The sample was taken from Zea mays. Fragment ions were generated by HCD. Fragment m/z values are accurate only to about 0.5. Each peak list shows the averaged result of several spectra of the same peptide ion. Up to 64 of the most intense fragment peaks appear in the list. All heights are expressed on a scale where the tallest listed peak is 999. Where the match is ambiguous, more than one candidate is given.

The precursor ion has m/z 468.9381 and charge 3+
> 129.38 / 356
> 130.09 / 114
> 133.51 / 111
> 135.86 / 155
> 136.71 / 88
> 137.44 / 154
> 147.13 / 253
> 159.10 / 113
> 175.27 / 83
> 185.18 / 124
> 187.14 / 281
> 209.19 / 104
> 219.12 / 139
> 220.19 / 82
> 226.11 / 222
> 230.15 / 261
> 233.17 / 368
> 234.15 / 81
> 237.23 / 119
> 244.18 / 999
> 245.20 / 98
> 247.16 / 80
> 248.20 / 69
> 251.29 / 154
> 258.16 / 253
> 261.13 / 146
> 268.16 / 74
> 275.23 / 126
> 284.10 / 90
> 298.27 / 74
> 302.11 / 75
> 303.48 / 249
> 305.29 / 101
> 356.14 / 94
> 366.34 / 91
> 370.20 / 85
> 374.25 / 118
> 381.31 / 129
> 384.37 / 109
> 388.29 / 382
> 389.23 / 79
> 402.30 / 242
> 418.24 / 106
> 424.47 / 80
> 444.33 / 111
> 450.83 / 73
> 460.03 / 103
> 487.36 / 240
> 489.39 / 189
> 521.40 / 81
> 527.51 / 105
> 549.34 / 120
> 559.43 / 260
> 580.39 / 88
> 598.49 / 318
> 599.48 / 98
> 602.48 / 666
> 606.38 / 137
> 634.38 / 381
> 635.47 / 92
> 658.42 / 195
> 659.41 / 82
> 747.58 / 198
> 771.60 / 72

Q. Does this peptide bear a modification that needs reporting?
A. No modification to report.

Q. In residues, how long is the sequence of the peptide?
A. 12 residues long.

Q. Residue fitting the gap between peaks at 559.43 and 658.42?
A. The gap is 98.99, which matches valine (V), residue mass 99.07.

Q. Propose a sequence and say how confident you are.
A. IHHVFLVDSIPK
Assignment confidence: 0.99
Could also be: -

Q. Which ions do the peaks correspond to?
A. y1+ at 147.13, b2-H2O+ at 233.17, y2+ at 244.18, b2+ at 251.29, b6++ at 374.25, b3+ at 388.29, b3+ M+1 at 389.23, y4+ at 444.33, y8-H2O++ at 450.83, y8++ at 460.03, b4+ at 487.36, y5+ at 559.43, a5+ at 606.38, b5+ at 634.38, b5+ M+1 at 635.47, y6+ at 658.42, y6+ M+1 at 659.41, b6+ at 747.58, y7+ at 771.60

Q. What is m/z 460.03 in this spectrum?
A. It is y8++ at m/z 460.03: the last 8 residues (FLVDSIPK), charge 2+.

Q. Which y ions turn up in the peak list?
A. y1, y2, y4, y5, y6, y7 and y8.

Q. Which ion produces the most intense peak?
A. The signal at m/z 244.18 is annotated y2+: the last 2 residues (PK), charge 1+.

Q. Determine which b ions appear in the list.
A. b2, b3, b4, b5 and b6.